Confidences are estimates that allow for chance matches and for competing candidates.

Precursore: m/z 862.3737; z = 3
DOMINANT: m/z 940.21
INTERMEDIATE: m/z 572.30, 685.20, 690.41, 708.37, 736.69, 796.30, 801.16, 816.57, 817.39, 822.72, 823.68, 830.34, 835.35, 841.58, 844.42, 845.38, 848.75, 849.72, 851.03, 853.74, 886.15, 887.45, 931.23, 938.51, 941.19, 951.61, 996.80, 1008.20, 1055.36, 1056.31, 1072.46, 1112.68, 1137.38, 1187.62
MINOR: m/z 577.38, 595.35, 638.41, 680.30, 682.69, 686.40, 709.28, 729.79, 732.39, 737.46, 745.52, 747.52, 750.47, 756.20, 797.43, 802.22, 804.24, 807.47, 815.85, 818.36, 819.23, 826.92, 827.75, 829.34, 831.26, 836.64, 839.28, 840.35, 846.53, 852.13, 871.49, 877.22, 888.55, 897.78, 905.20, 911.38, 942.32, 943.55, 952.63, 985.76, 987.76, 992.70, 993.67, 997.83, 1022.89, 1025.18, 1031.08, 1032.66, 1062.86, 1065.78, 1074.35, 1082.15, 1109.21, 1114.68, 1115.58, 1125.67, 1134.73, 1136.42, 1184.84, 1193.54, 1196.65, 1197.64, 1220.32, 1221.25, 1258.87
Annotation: 572.30 is y4, 685.20 is y5 +L, 816.57 is y6 +M, 887.45 is y7 +A, 1072.46 is y9 +GQ, 1187.62 is y10 +D, 736.69 is y13 2+ +NGL, 801.16 is y14 2+ +E, 595.35 is b6, 708.37 is b7 +I, 871.49 is b8 +Y, 1114.68 is b10 +NE, 1220.32 is b22 2+, 690.41 is b7-H2O, 686.40 is y5 M+1, 709.28 is b7 M+1, 888.55 is y7 M+1, 1115.58 is b10 M+1
Sequence: SEGSYAIYNENGLDGQAMLDYM[+15.9949]K, probability 0.95
Monoisotopic mass: 2584.1098 Da | Mass error: -4.1 ppm | Bond coverage: 12 of 22 | Precursor neutral mass: 2584.099 Da | Residues the ladder does not order: S1-A6, N11-L13, G15-Q16, D20-M22

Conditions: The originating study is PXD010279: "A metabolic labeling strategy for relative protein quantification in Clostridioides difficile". The specimen is from Clostridioides difficile 630. Conditions of this sample: strain: 630Δerm; material: cells; extract: cytosolic protein fraction; medium: brain heart infusion (BHI) complex medium; time: late exponential phase; internal standard: 15N-labelled cells grown on 15N-CDCM. Protein cleavage by trypsin. Acquisition: CID on LTQ Orbitrap Velos. Expect fragment mass errors of up to 0.5 m/z.